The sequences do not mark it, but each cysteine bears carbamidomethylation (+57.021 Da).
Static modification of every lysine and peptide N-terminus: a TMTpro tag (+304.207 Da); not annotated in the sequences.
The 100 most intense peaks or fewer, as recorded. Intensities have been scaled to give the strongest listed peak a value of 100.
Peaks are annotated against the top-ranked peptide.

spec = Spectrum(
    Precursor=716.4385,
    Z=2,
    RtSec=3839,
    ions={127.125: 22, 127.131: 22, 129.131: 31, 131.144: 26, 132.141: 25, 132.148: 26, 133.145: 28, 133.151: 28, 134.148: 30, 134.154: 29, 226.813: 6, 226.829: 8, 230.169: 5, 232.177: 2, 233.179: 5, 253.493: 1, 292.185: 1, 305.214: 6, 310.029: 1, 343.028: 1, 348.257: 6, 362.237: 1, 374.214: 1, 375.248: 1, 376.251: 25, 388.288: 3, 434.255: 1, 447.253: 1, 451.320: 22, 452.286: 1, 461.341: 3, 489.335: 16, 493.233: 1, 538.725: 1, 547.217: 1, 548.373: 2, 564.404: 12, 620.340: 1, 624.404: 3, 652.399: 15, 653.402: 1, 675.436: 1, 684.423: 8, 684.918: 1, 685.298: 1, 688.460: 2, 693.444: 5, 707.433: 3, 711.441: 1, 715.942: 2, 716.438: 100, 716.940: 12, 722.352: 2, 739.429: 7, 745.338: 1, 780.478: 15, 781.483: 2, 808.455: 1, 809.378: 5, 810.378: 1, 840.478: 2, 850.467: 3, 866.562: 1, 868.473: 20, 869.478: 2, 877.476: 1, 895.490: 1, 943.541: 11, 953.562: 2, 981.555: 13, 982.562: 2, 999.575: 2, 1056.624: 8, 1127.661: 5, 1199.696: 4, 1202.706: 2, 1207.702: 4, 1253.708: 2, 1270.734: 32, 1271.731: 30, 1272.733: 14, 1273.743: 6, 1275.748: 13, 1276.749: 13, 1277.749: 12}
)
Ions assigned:
| m/z | ion |
|---|---|
| 716.44 | prec++ |
| 129.13 | reporter |
| 134.15 | reporter |
| 134.15 | reporter |
| 133.15 | reporter |
| 133.15 | reporter |
| 131.14 | reporter |
| 132.15 | reporter |
| 376.25 | b_1 |
| 132.14 | reporter |
| 451.32 | y_1 |
| 127.13 | reporter |
| 127.13 | reporter |
| 868.47 | b_5 |
| 489.34 | b_2 |
| 652.40 | b_3 |
| 780.48 | y_4 |
| 981.56 | b_6 |
| 716.94 | prec++ 13C |
| 564.40 | y_2 |
| 943.54 | y_5 |
| 1056.62 | y_6 |
| 739.43 | b_4 |
| 305.21 | whole tag |
| 348.26 | a_1 |
| 693.44 | y_3 |
| 850.47 | b_5-H2O |
| 461.34 | a_2 |
| 624.40 | a_3 |
| 707.43 | prec-H2O++ |
| 840.48 | a_5 |
| 953.56 | a_6 |
| 982.56 | b_6 13C |
| 869.48 | b_5 13C |
| 781.48 | y_4 13C |
| 675.44 | y_3-H2O |
| 711.44 | a_4 |
| 653.40 | b_3 13C |
Top hit: ALYSEIK
Confidence: almost certain, 99%
Modified residues: only the fixed ones
Theoretical neutral mass: 1430.8630 Da
Precursor error: -0.4 ppm
Matched intensity: 74%
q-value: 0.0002
Protein match: Schlafen group 3-like DNA/RNA helicase domain-containing protein (Bd2676, Q6MJU2)
Species: Bdellovibrio bacteriovorus
Measured neutral mass: 1430.862 Da
Order taken from the database: none

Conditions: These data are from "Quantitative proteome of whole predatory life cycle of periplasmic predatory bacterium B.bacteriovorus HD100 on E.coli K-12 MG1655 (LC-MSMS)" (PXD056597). Species: Bdellovibrio bacteriovorus HD100. Conditions of this sample: strain: HD100 and K-12 MG1655; material: cell pellet; genotype: wild type; medium: Ca/HEPES buffer. Digested with trypsin. The instrument in this experiment was Orbitrap Fusion Lumos.